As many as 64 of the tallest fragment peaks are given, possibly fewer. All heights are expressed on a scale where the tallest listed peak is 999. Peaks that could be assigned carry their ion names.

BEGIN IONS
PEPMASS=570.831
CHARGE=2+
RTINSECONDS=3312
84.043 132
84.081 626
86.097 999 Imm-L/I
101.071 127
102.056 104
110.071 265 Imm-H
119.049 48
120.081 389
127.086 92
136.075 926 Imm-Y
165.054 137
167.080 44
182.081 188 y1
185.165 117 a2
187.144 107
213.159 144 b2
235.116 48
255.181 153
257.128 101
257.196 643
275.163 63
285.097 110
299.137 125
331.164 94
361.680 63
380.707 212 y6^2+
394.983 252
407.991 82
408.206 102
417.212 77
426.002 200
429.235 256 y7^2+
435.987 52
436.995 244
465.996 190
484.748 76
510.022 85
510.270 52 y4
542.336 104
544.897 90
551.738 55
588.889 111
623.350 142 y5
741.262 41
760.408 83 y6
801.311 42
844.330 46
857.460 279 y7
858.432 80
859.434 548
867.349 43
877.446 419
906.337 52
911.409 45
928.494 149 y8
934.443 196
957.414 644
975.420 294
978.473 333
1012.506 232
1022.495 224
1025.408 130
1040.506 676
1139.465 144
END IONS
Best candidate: VLAPHLTRAY (very strong)
Modified residues: none
Cleavages seen: 6 of 9
From protein: 60 kDa heat shock protein, mitochondrial (HSPD1, P10809)
Protein's organism: Homo sapiens
Precursor neutral mass: 1139.647 Da
Residues the ladder does not order: V1-L2, T7-A9

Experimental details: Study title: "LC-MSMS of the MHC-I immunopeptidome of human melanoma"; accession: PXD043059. organism=Homo sapiens. Conditions of this sample: extract: MHC class I immunoprecipitated peptides. Which protease was used? None; the peptides were measured undigested. Spectra were acquired on orbitrap.